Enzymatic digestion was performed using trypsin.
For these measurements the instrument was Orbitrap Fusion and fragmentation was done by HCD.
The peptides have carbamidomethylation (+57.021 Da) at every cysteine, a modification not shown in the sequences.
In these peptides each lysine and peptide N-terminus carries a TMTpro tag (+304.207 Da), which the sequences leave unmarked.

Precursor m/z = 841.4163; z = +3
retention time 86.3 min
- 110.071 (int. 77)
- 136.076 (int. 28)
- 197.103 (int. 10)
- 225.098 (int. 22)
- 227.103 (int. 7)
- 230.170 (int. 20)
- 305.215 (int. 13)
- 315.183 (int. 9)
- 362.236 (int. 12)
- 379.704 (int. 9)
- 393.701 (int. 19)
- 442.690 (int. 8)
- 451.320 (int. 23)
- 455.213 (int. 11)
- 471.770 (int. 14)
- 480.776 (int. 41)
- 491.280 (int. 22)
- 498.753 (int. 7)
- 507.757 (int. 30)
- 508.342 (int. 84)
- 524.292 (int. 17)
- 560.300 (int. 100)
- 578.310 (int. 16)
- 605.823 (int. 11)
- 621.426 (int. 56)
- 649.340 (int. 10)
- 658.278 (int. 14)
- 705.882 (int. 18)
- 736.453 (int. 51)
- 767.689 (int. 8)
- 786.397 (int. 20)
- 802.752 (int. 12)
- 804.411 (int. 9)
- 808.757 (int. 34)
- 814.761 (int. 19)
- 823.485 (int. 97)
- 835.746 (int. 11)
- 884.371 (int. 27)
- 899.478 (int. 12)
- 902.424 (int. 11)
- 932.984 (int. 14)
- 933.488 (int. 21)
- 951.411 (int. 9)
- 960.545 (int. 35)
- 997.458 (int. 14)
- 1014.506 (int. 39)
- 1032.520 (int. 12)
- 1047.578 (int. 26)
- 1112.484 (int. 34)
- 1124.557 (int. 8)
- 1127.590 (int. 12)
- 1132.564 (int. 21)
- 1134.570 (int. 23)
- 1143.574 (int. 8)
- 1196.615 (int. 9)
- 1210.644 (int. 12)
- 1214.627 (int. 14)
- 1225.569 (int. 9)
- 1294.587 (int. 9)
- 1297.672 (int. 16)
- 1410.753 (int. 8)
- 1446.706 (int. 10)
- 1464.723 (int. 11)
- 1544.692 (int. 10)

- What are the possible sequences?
  GES[Phospho]PELDLSYSHSDLGK
Reliability: very high, 99%
Competing matches: nothing close

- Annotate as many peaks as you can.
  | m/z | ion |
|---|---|
| 451.32 | y1 |
| 508.34 | y2 |
| 621.43 | y3 |
| 736.45 | y4 |
| 823.49 | y5 |
| 960.55 | y6 |
| 480.78 | y6^2+ |
| 1047.58 | y7 |
| 524.29 | y7^2+ |
| 1210.64 | y8 |
| 605.82 | y8^2+ |
| 1297.67 | y9 |
| 649.34 | y9^2+ |
| 1410.75 | y10 |
| 705.88 | y10^2+ |
| 932.98 | y14^2+ |
| 362.24 | b1 |
| 491.28 | b2 |
| 658.28 | b3 |
| 884.37 | b5 |
| 997.46 | b6 |
| 1112.48 | b7 |
| 1225.57 | b8 |
| 951.41 | b14^2+ |
| 471.77 | y6-H2O^2+ |
| 560.30 | b3-H3PO4 |
| 786.40 | b5-H3PO4 |
| 899.48 | b6-H3PO4 |
| 1014.51 | b7-H3PO4 |
| 1127.59 | b8-H3PO4 |
| 1214.63 | b9-H3PO4 |
| 1294.59 | b9-H2O |
| 1464.72 | b11-H3PO4 |
| 1544.69 | b11-H2O |
| 902.42 | b14-H3PO4^2+ |
| 808.76 | precursor-H3PO4^3+ |
| 835.75 | precursor-NH3^3+ |
| 197.10 | int. SH-CO |
| 225.10 | int. SH |
| 227.10 | int. PE |
| 455.21 | int. PELD |
| 110.07 | immonium H |
| 136.08 | immonium Y |
| 305.22 | tag ion |
| 933.49 | y14^2+ isotope |